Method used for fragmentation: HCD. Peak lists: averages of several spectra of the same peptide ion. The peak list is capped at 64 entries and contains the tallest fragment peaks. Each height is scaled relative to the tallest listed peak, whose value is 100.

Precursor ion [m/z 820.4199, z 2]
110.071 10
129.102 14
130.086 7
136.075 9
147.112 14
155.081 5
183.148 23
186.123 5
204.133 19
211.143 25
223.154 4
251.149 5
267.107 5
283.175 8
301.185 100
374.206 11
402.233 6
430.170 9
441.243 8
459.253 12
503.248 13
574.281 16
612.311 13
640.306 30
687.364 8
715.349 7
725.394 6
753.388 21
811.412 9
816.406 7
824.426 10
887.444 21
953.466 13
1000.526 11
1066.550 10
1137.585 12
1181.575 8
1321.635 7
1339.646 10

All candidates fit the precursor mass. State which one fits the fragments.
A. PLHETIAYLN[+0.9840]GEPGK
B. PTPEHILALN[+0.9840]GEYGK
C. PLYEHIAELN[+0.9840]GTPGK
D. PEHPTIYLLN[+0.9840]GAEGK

C: PLYEHIAELN[+0.9840]GTPGK. How many b and y ions match? 6 for A, 2 for B, 22 for C and 2 for D.

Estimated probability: 99%
Annotation: 110.071: imm H; 129.102: y1-H2O; 130.086: y1-NH3; 136.075: imm Y; 147.112: y1; 155.081: int(PG); 183.148: a2; 186.123: y2-H2O; 204.133: y2; 211.143: b2; 223.154: int(HI-CO); 251.149: int(HI); 267.107: int(EH); 283.175: y3-H2O; 301.185: y3; 374.206: b3; 402.233: y4; 430.170: int(YEH); 441.243: y5-H2O; 459.253: y5; 503.248: b4; 574.281: y6; 612.311: a5; 640.306: b5; 687.364: y7; 715.349: y13++; 725.394: a6; 753.388: b6; 811.412: parent-H2O++; 816.406: y8; 824.426: b7; 887.444: y9; 953.466: b8; 1000.526: y10; 1066.550: b9; 1137.585: y11; 1181.575: b10; 1321.635: b12-H2O; 1339.646: b12